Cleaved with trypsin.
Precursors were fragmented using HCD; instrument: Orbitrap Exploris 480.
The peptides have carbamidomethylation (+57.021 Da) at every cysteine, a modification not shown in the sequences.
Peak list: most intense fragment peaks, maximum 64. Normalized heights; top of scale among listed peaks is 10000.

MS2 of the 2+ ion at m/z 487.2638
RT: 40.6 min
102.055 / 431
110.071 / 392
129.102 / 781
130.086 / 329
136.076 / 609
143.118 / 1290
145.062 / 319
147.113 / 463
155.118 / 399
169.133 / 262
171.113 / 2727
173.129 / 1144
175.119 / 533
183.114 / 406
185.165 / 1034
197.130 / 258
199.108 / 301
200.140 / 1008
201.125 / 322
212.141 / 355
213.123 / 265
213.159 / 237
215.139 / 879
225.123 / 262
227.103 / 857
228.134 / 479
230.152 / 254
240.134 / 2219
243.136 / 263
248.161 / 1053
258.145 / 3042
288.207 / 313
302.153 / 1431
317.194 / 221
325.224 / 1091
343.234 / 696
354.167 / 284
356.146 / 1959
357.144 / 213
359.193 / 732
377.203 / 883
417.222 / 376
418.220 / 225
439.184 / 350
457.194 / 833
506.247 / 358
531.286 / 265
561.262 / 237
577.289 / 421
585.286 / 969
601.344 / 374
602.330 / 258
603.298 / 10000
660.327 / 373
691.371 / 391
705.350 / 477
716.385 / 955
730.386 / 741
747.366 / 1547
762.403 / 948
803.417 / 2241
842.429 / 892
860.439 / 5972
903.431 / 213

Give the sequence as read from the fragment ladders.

A neutral mass of 972.513 Da follows from the precursor at m/z 487.2638 with charge 2+.

With water plus a proton (19.018) as the starting point, the y ladder from the C-terminus reads:
y1 147.113: +128.095 = K
y2 248.161: +101.048 = T
y3 377.203: +129.042 = E
y4 506.247: +129.044 = E
y5 603.298: +97.051 = P
y6 716.385: +113.087 = L/I
y7 803.417: +87.032 = S
y8 860.439: +57.022 = G
From the last y ion to the whole peptide (MH+): 113.08 = L/I

Start at 1.007 (a proton) and follow the b series from the N-terminus:
b2 171.113: +170.106 = maybe A + V, or G + L/I; order not shown
b3 258.145: +87.032 = S

This spectrum was matched to LGSLPEETK, which has a computed mass of 972.513 Da. The steps do not tell L from I, so the letters chosen there are not shown by the ladders.

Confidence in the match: high
Peak identities: 102.06 [immonium E] | 129.10 [y1-H2O] | 130.09 [y1-NH3] | 143.12 [a2] | 145.06 [int(GS)] | 147.11 [y1] | 171.11 [b2] | 173.13 [int(SL-CO)] | 183.11 [int(SL-H2O)] | 199.11 [int(PE-CO)] | 201.13 [int(SL)] | 227.10 [int(PE)] | 230.15 [a3] | 240.13 [b3-H2O] | 248.16 [y2] | 258.15 [b3] | 302.15 [y5²⁺] | 356.15 [int(PEE)] | 359.19 [y3-H2O] | 377.20 [y3] | 457.19 [int(PEET)] | 506.25 [y4] | 585.29 [y5-H2O] | 603.30 [y5] | 716.39 [y6] | 803.42 [y7] | 842.43 [y8-H2O] | 860.44 [y8]